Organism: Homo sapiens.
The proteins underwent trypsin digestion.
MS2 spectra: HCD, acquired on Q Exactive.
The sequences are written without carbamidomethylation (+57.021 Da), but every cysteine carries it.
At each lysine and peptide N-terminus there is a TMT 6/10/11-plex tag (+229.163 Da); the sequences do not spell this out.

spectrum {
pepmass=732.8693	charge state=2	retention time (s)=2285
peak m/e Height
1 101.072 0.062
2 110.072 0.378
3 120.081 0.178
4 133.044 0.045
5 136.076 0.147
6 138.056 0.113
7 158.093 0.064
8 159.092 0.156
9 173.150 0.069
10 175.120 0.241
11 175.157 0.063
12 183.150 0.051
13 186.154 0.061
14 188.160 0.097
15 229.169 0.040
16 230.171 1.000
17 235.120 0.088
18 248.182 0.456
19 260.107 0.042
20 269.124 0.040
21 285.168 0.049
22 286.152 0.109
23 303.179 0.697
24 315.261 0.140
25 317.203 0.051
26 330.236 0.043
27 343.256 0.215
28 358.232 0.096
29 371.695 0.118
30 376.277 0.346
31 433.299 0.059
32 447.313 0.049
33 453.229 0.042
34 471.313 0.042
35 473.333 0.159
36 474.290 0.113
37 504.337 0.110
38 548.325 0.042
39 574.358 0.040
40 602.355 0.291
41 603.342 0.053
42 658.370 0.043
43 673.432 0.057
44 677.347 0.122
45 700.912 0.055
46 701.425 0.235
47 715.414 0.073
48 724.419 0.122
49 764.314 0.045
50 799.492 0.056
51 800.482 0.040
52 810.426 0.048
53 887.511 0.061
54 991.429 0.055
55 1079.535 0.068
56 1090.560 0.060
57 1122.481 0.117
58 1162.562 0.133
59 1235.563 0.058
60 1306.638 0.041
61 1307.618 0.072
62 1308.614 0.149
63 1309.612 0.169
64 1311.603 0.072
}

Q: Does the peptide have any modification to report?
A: Negative.

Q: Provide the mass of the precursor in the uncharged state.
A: Neutral mass = 2 × (m/z − 1.00728) = 1463.724 Da.

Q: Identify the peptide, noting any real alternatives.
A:
1) LMQVWCDQR (0.99)

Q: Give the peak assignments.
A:
ion	m/z
imm(Q)	101.07
imm(C(cam))	133.04
y1-NH3	158.09
imm(W)	159.09
y1	175.12
intact tag	230.17
y2-H2O	285.17
y2-NH3	286.15
y2	303.18
a1	315.26
b1	343.26
a3	574.36
b3	602.36
a4	673.43
b4	701.43
y5	764.31
b5	887.51
y8	1122.48
b7	1162.56

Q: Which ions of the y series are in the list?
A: y1, y2, y5 and y8.

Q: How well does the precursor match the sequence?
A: The calculated m/z is 732.8681, so the error is +1.6 ppm.